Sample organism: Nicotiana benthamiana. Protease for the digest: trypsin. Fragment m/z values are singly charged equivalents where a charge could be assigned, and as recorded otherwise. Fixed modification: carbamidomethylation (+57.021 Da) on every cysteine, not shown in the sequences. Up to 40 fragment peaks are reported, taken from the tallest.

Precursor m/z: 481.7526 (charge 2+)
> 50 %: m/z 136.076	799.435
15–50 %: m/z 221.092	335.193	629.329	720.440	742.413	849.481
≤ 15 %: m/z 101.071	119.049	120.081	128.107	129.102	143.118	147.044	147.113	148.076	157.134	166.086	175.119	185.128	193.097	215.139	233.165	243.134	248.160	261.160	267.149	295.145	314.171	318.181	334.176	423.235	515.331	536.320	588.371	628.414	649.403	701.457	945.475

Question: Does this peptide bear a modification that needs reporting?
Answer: None to report.

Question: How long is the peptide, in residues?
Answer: It has 8 residues.

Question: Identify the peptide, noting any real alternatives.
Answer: YGIFFSTK (confidence 99%)

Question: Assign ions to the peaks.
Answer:
imm F 120.08
y1-H2O 129.10
imm Y 136.08
y1 147.11
a2 193.10
b2 221.09
int IF-CO 233.17
y2 248.16
int IF 261.16
int FF-CO 267.15
int FF 295.15
int GIF 318.18
b3 334.18
y3 335.19
y5 629.33
y6 742.41
y7 799.44

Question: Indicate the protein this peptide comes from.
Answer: RNA-dependent RNA polymerase (LOC104212718, A0A1U7VEV4, Nicotiana sylvestris), residues 730 to 737; it is shared, with other genes numbering 2.

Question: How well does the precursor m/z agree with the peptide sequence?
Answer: Using the theoretical m/z of 481.7527, one obtains an error of -0.3 ppm.